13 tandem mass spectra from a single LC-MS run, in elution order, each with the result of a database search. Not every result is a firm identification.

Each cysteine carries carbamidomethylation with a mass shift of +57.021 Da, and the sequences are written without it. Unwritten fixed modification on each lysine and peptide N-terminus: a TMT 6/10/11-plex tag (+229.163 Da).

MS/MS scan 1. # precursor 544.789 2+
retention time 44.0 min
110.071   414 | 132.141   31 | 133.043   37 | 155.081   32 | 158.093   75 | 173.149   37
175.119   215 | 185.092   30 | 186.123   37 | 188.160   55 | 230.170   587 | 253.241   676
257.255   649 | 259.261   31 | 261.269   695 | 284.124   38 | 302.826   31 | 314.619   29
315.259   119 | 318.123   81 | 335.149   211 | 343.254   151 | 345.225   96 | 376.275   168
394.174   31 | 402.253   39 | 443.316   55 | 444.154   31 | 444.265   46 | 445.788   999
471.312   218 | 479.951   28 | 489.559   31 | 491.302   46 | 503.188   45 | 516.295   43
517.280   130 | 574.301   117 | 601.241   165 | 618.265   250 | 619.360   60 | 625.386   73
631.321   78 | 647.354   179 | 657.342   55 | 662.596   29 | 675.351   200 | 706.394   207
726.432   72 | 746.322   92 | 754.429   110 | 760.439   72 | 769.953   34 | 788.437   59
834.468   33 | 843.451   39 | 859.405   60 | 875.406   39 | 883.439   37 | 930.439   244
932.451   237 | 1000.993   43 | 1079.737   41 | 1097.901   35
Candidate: LQPGECR (medium)
Neutral mass: 1087.563 Da
Identified fragments: {"133.043": "imm. C(cam)", "158.093": "y(1)-17", "175.119": "y(1)", "230.170": "cleaved tag", "284.124": "PGE internal", "315.259": "a(1)", "318.123": "y(2)-17", "335.149": "y(2)", "343.254": "b(1)", "443.316": "a(2)", "444.154": "PGEC internal", "471.312": "b(2)", "601.241": "y(5)-17", "618.265": "y(5)", "625.386": "b(4)", "726.432": "a(5)", "746.322": "y(6)", "754.429": "b(5)"}

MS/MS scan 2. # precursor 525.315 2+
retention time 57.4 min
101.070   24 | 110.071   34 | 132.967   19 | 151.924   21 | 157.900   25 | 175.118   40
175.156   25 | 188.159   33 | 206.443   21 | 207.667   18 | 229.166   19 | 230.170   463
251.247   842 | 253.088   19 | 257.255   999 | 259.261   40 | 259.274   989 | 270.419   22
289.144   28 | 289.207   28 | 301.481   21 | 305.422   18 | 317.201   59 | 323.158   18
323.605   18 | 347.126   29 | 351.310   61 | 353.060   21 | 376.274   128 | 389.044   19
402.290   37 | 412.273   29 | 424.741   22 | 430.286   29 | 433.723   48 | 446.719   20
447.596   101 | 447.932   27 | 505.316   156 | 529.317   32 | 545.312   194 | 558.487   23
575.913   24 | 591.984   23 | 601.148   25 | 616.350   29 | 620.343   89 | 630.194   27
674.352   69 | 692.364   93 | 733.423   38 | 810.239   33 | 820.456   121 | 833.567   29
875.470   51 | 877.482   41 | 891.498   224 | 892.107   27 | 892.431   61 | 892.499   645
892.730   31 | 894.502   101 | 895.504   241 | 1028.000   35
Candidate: not identified
Neutral mass: 1048.615 Da

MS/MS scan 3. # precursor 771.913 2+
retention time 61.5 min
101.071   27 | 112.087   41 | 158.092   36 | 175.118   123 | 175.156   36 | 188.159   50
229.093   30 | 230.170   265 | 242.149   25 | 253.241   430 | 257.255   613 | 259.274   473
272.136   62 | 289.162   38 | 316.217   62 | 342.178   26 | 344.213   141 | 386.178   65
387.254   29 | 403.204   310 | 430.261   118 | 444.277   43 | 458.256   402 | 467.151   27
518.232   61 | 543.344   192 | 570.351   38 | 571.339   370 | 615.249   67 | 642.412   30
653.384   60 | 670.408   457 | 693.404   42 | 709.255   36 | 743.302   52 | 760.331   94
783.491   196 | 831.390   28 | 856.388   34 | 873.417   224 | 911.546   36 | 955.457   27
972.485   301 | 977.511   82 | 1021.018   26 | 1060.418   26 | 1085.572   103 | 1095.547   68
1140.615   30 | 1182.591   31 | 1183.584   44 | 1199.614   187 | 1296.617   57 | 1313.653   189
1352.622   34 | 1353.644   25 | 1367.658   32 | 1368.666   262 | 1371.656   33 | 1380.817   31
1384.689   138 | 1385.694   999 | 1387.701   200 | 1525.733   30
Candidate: NNIVIQNDNNR (high)
PTMs: only the fixed ones
Calculated monoisotopic mass: 1541.8113 Da
Bonds covered: 10 of 10
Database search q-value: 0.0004
Neutral mass: 1541.811 Da
Identified fragments: {"101.071": "imm. Q", "112.087": "imm. R-17", "158.092": "y(1)-17", "175.118": "y(1)", "229.093": "NN internal", "230.170": "cleaved tag", "242.149": "IQ internal", "272.136": "y(2)-17", "289.162": "y(2)", "316.217": "a(1)", "344.213": "b(1)", "386.178": "y(3)-17", "403.204": "y(3)", "430.261": "a(2)", "458.256": "b(2)", "518.232": "y(4)", "543.344": "a(3)", "571.339": "b(3)", "615.249": "y(5)-17", "642.412": "a(4)", "653.384": "b(4)-17", "670.408": "b(4)", "743.302": "y(6)-17", "760.331": "y(6)", "783.491": "b(5)", "856.388": "y(7)-17", "873.417": "y(7)", "911.546": "b(6)", "955.457": "y(8)-17", "972.485": "y(8)", "1085.572": "y(9)", "1140.615": "b(8)", "1182.591": "y(10)-17", "1183.584": "y(10)-17 iso1", "1199.614": "y(10)"}

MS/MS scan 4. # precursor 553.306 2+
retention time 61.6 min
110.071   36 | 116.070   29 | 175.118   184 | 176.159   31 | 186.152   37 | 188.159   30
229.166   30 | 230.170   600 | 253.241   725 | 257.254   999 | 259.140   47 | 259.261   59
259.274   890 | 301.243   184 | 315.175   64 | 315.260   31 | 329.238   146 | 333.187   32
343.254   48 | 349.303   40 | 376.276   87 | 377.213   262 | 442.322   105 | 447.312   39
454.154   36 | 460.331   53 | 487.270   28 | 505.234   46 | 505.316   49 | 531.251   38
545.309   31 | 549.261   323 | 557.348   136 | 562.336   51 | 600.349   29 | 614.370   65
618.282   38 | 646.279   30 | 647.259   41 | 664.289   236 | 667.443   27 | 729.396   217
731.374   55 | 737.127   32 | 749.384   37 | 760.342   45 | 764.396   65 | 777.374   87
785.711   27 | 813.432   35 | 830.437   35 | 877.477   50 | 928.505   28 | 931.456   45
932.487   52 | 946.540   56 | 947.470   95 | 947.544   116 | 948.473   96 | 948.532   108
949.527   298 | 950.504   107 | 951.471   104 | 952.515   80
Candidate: none found
Neutral mass: 1104.597 Da

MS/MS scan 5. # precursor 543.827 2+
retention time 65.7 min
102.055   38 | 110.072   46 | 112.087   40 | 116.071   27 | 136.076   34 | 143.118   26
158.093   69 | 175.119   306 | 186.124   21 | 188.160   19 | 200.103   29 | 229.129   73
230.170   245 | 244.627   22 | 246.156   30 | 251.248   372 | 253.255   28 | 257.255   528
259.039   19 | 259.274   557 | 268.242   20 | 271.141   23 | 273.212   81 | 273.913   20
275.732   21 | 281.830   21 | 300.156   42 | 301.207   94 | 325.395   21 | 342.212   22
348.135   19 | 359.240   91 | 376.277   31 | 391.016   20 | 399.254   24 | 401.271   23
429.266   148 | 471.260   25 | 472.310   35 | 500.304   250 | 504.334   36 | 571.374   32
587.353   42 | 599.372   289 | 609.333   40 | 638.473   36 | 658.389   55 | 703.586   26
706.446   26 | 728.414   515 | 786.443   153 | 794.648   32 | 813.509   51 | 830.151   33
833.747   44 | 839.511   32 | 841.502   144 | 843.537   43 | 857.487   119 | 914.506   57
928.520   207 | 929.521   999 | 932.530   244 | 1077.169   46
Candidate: AQVAEIAR (very low); AQAVEAIR (very low); AQVAEAIR (very low)
These differ by one swap of neighbours.
Neutral mass: 1085.639 Da
Identified fragments under the best match: {"102.055": "imm. E", "112.087": "imm. R-17", "158.093": "y(1)-17", "175.119": "y(1)", "229.129": "y(2)-17", "230.170": "cleaved tag", "246.156": "y(2)", "273.212": "a(1)", "300.156": "VAE internal", "301.207": "b(1)", "342.212": "y(3)-17", "359.240": "y(3)", "401.271": "a(2)", "429.266": "b(2)", "471.260": "y(4)-17", "571.374": "a(4)", "599.372": "b(4)", "658.389": "y(6)", "728.414": "b(5)", "786.443": "y(7)", "813.509": "a(6)", "841.502": "b(6)"}

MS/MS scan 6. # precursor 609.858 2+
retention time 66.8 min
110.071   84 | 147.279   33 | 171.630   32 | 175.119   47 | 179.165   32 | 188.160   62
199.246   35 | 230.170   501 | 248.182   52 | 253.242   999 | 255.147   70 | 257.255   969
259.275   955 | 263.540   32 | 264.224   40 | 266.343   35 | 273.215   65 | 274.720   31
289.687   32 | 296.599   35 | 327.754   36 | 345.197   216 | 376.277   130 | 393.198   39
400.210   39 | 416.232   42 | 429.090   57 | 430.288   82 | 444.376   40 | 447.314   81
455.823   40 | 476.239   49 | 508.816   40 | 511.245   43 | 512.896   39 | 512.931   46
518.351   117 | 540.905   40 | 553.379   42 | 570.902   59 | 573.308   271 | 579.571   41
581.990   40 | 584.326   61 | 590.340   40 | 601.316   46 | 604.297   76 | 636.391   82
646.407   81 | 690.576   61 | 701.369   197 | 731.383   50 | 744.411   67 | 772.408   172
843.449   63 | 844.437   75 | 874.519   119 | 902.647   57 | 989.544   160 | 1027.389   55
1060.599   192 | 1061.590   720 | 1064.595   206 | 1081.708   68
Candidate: no reliable match
Neutral mass: 1217.701 Da

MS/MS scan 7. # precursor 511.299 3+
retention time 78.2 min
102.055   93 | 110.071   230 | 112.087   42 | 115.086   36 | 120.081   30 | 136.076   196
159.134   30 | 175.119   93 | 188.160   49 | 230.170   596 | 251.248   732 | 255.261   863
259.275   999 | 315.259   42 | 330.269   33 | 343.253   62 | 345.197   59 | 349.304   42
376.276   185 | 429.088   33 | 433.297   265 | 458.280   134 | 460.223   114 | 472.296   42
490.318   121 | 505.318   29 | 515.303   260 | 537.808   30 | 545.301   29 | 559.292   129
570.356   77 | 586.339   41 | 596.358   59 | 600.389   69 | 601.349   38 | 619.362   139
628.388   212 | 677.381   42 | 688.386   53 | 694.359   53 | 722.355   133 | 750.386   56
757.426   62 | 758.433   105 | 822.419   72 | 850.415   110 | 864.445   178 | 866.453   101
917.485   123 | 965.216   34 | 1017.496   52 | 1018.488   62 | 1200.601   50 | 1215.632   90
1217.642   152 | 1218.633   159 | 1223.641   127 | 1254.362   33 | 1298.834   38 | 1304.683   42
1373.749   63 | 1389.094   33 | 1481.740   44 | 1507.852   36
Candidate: IDGLERENK (high)
PTMs: only the fixed ones
Calculated monoisotopic mass: 1530.8772 Da
Bonds covered: 8 of 8
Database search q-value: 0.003
Neutral mass: 1530.875 Da
Identified fragments: {"102.055": "imm. E", "112.087": "imm. R-17", "230.170": "cleaved tag", "315.259": "a(1)", "343.253": "b(1)", "376.276": "y(1)", "458.280": "b(2)", "490.318": "y(2)", "515.303": "b(3)", "537.808": "y(7)^2+", "600.389": "a(4)", "601.349": "y(3)-18", "619.362": "y(3)", "628.388": "b(4)", "757.426": "b(5)", "758.433": "y(4)-17"}

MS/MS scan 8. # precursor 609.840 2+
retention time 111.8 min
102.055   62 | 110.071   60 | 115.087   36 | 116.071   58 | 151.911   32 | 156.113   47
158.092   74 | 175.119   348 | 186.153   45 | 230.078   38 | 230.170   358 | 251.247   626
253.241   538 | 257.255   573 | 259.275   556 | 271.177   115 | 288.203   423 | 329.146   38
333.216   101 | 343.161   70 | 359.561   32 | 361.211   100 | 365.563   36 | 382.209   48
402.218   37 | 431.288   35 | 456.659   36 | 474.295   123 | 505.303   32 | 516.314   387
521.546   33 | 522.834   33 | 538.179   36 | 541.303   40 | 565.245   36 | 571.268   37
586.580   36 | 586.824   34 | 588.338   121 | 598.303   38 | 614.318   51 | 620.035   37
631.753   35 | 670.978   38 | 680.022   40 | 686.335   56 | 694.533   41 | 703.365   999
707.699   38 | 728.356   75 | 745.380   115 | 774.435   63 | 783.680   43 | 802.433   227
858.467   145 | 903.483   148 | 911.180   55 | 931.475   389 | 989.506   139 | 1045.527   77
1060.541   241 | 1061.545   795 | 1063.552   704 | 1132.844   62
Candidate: MLNDVEIR (high)
PTMs: only the fixed ones
Calculated monoisotopic mass: 1217.6641 Da
Bonds covered: 7 of 7
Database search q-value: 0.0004
Protein match: Mitochondria-eating protein (MGAL_10B062351, A0A8B6E895)
Protein's organism: Mytilus galloprovincialis
Neutral mass: 1217.665 Da
Identified fragments: {"102.055": "imm. E", "158.092": "y(1)-17", "175.119": "y(1)", "230.170": "cleaved tag", "271.177": "y(2)-17", "288.203": "y(2)", "329.146": "NDV internal", "333.216": "a(1)", "343.161": "LND internal", "361.211": "b(1)", "474.295": "b(2)", "516.314": "y(4)", "588.338": "b(3)", "614.318": "y(5)-17", "686.335": "b(4)-17", "703.365": "b(4)", "728.356": "y(6)-17", "745.380": "y(6)", "774.435": "a(5)", "802.433": "b(5)", "858.467": "y(7)", "903.483": "a(6)", "931.475": "b(6)"}

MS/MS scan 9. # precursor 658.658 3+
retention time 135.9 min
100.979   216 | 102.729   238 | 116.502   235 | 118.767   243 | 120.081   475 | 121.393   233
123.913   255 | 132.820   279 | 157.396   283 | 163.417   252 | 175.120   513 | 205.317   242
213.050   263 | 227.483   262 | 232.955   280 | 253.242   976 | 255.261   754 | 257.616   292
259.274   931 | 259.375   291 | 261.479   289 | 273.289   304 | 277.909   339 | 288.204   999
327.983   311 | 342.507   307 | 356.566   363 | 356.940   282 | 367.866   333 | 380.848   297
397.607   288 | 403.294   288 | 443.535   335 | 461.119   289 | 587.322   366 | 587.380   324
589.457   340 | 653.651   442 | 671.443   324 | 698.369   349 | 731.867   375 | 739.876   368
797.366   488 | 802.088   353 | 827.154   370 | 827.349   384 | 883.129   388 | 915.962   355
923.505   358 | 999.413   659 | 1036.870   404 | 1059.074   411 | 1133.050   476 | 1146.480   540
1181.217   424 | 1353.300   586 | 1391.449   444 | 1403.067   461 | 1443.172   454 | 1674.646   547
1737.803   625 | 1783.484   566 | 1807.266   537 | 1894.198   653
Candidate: EREALFSDFCSDLR (low)
Neutral mass: 1972.952 Da
Identified fragments: {"120.081": "imm. F", "175.120": "y(1)", "288.204": "y(2)", "698.369": "b(4)-17", "797.366": "y(6)", "999.413": "y(8)", "1146.480": "y(9)"}

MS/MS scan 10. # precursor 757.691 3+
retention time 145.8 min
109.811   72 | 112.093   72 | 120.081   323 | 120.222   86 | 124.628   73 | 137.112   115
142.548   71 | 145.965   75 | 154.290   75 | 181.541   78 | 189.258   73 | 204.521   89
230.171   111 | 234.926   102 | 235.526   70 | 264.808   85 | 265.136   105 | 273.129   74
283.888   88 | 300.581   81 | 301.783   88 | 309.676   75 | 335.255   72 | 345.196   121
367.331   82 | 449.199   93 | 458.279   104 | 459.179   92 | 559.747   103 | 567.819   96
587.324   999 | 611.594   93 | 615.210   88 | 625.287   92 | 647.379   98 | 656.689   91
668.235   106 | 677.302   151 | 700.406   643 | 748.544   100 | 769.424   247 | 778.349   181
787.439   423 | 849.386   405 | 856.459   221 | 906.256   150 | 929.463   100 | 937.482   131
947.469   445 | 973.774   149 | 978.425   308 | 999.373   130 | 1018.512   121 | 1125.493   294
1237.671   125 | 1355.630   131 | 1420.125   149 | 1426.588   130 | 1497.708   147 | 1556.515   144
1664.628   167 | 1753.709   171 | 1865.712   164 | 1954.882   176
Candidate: DLELSCAQFEATEQNMR (high)
PTMs: only the fixed ones
Calculated monoisotopic mass: 2270.0510 Da
Bonds covered: 12 of 16
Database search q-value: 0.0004
Neutral mass: 2270.051 Da
Identified fragments: {"120.081": "imm. F", "230.171": "cleaved tag", "345.196": "b(1)", "449.199": "FEAT internal", "458.279": "b(2)", "587.324": "b(3)", "677.302": "y(5)", "700.406": "b(4)", "769.424": "b(5)-18", "778.349": "y(6)", "787.439": "b(5)", "849.386": "y(7)", "929.463": "b(6)-18", "947.469": "b(6)", "978.425": "y(8)", "1018.512": "b(7)", "1125.493": "y(9)"}

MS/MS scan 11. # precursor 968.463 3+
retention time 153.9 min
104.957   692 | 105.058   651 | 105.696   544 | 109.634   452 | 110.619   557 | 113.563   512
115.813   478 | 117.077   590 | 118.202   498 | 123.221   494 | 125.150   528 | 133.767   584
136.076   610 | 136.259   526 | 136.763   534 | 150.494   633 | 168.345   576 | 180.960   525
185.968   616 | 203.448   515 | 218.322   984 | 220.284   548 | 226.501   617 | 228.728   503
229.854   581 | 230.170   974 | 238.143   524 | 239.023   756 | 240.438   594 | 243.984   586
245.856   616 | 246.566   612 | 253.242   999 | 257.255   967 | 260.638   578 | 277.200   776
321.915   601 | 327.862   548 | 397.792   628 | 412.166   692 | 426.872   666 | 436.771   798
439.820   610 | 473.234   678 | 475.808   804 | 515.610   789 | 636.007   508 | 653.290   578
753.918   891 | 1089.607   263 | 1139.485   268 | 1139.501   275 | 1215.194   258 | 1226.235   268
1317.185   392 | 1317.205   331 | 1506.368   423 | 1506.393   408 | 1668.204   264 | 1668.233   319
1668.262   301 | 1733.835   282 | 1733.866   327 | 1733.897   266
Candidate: no peptide assigned
Neutral mass: 2902.367 Da

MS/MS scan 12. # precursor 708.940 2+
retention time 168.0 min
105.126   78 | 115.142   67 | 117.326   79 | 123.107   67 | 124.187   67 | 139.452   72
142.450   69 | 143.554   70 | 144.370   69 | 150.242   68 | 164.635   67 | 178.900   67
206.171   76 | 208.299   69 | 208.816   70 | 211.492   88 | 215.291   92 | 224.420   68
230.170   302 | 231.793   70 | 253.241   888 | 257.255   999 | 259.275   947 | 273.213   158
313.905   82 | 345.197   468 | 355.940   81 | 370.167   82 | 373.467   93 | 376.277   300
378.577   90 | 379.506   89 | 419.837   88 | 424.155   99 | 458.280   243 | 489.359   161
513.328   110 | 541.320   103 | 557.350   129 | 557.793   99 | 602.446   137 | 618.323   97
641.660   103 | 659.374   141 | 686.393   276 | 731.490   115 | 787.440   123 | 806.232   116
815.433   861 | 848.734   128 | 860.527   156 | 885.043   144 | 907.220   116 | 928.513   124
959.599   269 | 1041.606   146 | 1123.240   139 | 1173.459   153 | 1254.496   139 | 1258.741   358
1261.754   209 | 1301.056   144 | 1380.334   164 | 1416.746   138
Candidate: DIVEEILK (high)
PTMs: only the fixed ones
Calculated monoisotopic mass: 1415.8641 Da
Bonds covered: 7 of 7
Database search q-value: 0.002
Protein match: H15 domain-containing protein (MGAL_10B093804, A0A8B6DHD7)
Protein's organism: Mytilus galloprovincialis
Neutral mass: 1415.865 Da
Identified fragments: {"230.170": "cleaved tag", "345.197": "b(1)", "376.277": "y(1)", "458.280": "b(2)", "489.359": "y(2)", "557.350": "b(3)", "602.446": "y(3)", "686.393": "b(4)", "731.490": "y(4)", "787.440": "a(5)", "815.433": "b(5)", "860.527": "y(5)", "928.513": "b(6)", "959.599": "y(6)", "1041.606": "b(7)"}

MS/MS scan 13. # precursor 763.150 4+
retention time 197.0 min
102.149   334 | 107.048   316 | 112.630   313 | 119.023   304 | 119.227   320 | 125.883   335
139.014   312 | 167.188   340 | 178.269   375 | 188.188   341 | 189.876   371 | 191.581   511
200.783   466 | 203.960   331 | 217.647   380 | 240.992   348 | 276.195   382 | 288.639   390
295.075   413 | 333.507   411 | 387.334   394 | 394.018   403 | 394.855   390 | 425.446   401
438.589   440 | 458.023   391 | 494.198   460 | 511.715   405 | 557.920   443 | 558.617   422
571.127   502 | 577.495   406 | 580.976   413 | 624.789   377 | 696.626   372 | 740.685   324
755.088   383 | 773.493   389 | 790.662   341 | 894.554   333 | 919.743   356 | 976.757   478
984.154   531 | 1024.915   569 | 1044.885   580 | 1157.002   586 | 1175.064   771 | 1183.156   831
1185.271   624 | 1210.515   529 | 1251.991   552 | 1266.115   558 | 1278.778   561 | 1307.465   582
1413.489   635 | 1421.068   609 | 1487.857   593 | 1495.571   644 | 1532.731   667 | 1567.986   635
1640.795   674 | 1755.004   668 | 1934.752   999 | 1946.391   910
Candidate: no confident match
Neutral mass: 3048.571 Da

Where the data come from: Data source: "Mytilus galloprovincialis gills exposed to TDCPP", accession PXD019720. In terms of species, the sample is from Mytilus galloprovincialis. Recorded for this sample: run type: fraction series; material: gills; mixed conditions: control, solvent control (acetone) and TDCPP 10 µg/L at 7 and 28 days; extract: high pH reversed-phase peptide fraction; fraction: fraction 3. Digestion enzyme: trypsin. The instrument was LTQ Orbitrap Elite.